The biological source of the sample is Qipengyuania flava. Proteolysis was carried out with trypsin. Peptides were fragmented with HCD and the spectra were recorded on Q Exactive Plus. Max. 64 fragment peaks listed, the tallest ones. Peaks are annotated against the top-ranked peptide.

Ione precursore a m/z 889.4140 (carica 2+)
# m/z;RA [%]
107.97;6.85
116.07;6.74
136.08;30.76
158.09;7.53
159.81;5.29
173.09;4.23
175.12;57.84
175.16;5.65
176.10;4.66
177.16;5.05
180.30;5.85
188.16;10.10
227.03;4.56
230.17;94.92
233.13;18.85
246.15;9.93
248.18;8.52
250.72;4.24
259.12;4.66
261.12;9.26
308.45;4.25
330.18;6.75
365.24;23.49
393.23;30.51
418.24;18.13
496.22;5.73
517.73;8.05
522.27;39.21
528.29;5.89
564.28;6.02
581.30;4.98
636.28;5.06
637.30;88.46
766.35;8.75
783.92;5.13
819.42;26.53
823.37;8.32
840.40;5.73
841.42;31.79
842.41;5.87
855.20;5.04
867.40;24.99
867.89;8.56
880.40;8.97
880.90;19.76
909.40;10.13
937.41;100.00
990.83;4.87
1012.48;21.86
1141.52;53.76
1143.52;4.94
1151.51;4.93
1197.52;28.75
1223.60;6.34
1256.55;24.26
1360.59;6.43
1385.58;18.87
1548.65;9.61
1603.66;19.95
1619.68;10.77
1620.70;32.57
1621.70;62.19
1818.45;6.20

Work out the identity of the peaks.
175.12 → y1 +R
246.15 → y2 +A
418.24 → y4 +AT
581.30 → y5 +Y
841.42 → y7 +PY
1012.48 → y9 +GN
1141.52 → y10 +E
1256.55 → y11 +D
1385.58 → y12 +E
393.23 → b1 +[+229.1629]-Y
522.27 → b2 +E
637.30 → b3 +D
766.35 → b4 +E
823.37 → b5 +G
937.41 → b6 +N
1197.52 → b8 +PY
1360.59 → b9 +Y
158.09 → y1-NH3
330.18 → y3-NH3
564.28 → y5-NH3
365.24 → a1
880.40 → precursor-H2O²⁺
880.90 → precursor-NH3²⁺
173.09 → int AT
233.13 → int PY-CO
261.12 → int PY
136.08 → immonium Y
230.17 → tag ion

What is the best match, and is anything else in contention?
[+229.1629]-YEDEGNPYYATAR, 99%

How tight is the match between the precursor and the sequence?
Calculation gives m/z 889.4152, hence an error of -1.3 ppm.

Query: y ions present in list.
y1, y2, y4, y5, y7, y9, y10, y11 and y12.